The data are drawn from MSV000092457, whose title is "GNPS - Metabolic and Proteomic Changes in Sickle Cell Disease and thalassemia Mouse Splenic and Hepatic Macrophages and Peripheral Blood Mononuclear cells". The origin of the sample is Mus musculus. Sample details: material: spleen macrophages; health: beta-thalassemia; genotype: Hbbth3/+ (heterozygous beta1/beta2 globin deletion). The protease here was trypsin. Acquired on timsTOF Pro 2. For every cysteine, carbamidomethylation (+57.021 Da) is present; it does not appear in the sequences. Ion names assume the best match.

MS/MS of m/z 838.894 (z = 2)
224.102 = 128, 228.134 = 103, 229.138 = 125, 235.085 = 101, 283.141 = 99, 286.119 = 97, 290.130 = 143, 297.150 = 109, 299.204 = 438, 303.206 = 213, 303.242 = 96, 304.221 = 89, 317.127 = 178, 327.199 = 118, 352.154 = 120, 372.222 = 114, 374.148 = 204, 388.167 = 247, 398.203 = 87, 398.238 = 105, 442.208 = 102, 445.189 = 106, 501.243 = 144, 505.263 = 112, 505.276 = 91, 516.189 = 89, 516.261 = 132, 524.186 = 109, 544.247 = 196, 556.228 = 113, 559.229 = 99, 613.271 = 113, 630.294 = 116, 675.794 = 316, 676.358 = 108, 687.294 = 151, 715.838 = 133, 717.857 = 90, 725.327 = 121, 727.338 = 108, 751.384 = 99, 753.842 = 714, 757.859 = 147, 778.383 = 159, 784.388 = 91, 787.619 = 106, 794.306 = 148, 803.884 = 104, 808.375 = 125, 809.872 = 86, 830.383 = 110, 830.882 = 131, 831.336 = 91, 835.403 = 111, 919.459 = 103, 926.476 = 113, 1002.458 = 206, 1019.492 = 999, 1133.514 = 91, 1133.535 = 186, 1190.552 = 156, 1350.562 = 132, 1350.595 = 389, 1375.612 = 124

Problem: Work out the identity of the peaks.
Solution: [(505.276, "y4"), (778.383, "y6 +LC"), (835.403, "y7 +G"), (1019.492, "y9 +PS"), (1133.535, "y10 +N"), (1190.552, "y11 +G"), (1350.595, "y12 +C"), (675.794, "y12^2+"), (725.327, "y13^2+ +V"), (753.842, "y14^2+ +G"), (228.134, "b3 +AVG"), (327.199, "b4 +V"), (544.247, "b6 +CG"), (1002.458, "y9-NH3"), (501.243, "y9-H2O^2+"), (299.204, "a4"), (516.261, "a6"), (830.383, "parent-NH3^2+"), (317.127, "internal-GVC"), (374.148, "internal-GVCG"), (830.882, "parent-NH3^2+ 13C")]

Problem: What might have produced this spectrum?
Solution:
* AVGVCGNPSGLCSDKR (secure)

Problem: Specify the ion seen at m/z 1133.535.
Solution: Peak at m/z 1133.535, assigned y10: the last 10 residues (NPSGLCSDKR), charge 1+.

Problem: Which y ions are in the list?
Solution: y4, y6, y7, y9, y10, y11, y12, y13 and y14.

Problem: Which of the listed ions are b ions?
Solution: b3, b4 and b6.

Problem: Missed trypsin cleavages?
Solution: Number missed: 1, directly after K15.